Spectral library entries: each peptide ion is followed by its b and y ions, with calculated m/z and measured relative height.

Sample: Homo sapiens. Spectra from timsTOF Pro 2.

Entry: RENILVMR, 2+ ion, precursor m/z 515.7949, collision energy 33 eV
286.151, 32 <b2>;
405.228, 34 <y3>;
513.278, 74 <b4>;
518.312, 76 <y4>;
626.362, 57 <b5>;
631.396, 10 <y5>;
725.430, 71 <b6>;
745.439, 100 <y6>;
874.482, 35 <y7>

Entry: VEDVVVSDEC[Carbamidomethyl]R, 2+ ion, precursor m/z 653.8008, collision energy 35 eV
335.150, 60 <y2>;
344.145, 71 <b3>;
443.214, 54 <b4>;
464.192, 38 <y3>;
542.282, 15 <b5>;
579.219, 40 <y4>;
641.350, 52 <b6>;
666.251, 15 <y5>;
728.383, 19 <b7>;
765.320, 100 <y6>;
864.388, 56 <y7>;
963.456, 21 <y8>;
1078.483, 12 <y9>

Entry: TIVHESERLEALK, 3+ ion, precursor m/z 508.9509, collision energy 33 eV
260.197, 41 <y2>;
331.234, 45 <y3>;
398.695, 31 <b7^2>;
451.266, 37 <b4>;
533.288, 48 <b9^2>;
537.793, 45 <y9^2>;
573.361, 46 <y5>;
580.309, 45 <b5>;
597.809, 40 <b10^2>;
606.323, 100 <y10^2>;
633.328, 65 <b11^2>;
655.857, 42 <y11^2>;
729.462, 20 <y6>;
858.504, 11 <y7>;
945.536, 28 <y8>;
952.485, 40 <b8>;
1065.569, 28 <b9>;
1074.579, 6 <y9>;
1194.611, 13 <b10>;
1211.638, 23 <y10>

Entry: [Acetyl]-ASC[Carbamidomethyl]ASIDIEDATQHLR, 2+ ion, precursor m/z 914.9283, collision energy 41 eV
288.203, 57 <y2>;
361.118, 36 <b3>;
425.262, 69 <y3>;
432.155, 69 <b4>;
519.187, 18 <b5>;
553.320, 55 <y4>;
632.271, 42 <b6>;
654.368, 60 <y5>;
725.405, 47 <y6>;
747.298, 34 <b7>;
840.432, 82 <y7>;
860.382, 55 <b8>;
969.475, 100 <y8>;
989.424, 84 <b9>;
1082.559, 20 <y9>;
1197.586, 66 <y10>;
1310.670, 24 <y11>;
1397.702, 24 <y12>;
1468.739, 37 <y13>;
1628.770, 30 <y14>

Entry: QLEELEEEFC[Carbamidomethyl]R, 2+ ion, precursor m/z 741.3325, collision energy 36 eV
482.218, 100 <y3>;
500.235, 20 <b4>;
611.261, 46 <y4>;
740.303, 72 <y5>;
742.362, 56 <b6>;
869.346, 34 <y6>;
982.430, 37 <y7>;
1111.472, 18 <y8>;
1307.546, 38 <b10>

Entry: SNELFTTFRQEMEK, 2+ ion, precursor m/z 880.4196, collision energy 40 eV
276.155, 100 <y2>;
331.125, 86 <b3>;
407.196, 90 <y3>;
444.209, 92 <b4>;
536.238, 65 <y4>;
664.297, 31 <y5>;
967.467, 24 <y7>;
1068.514, 44 <y8>;
1169.562, 83 <y9>;
1316.630, 43 <y10>;
1429.714, 40 <y11>

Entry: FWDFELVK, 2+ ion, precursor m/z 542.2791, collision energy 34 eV
334.155, 51 <b2>;
359.265, 84 <y3>;
449.182, 45 <b3>;
488.308, 60 <y4>;
635.376, 47 <y5>;
725.293, 74 <b5>;
750.403, 100 <y6>;
838.377, 57 <b6>;
936.483, 52 <y7>

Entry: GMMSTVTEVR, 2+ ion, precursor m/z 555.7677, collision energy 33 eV
274.187, 32 <y2>;
403.230, 37 <y3>;
504.278, 41 <y4>;
603.346, 75 <y5>;
704.394, 9 <y6>;
791.426, 100 <y7>;
922.466, 65 <y8>

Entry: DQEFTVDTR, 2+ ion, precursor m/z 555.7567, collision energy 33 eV
244.093, 72 <b2>;
276.167, 83 <y2>;
391.194, 60 <y3>;
490.262, 63 <y4>;
520.204, 56 <b4>;
591.310, 55 <y5>;
738.378, 100 <y6>;
867.421, 46 <y7>

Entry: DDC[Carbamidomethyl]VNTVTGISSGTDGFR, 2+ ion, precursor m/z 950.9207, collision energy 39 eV
379.209, 43 <y3>;
391.092, 75 <b3>;
490.160, 77 <b4>;
604.203, 78 <b5>;
652.305, 27 <y6>;
705.251, 100 <b6>;
739.337, 47 <y7>;
826.369, 86 <y8>;
905.367, 70 <b8>;
962.388, 62 <b9>;
996.474, 78 <y10>;
1097.522, 43 <y11>

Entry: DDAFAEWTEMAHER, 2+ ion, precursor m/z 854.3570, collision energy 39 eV
302.098, 100 <b3>;
441.220, 51 <y3>;
449.167, 53 <b4>;
512.258, 34 <y4>;
520.204, 45 <b5>;
643.298, 33 <y5>;
772.341, 26 <y6>;
835.326, 31 <b7>;
873.388, 31 <y7>;
1059.468, 26 <y8>;
1188.510, 34 <y9>;
1196.456, 16 <b10>;
1259.547, 22 <y10>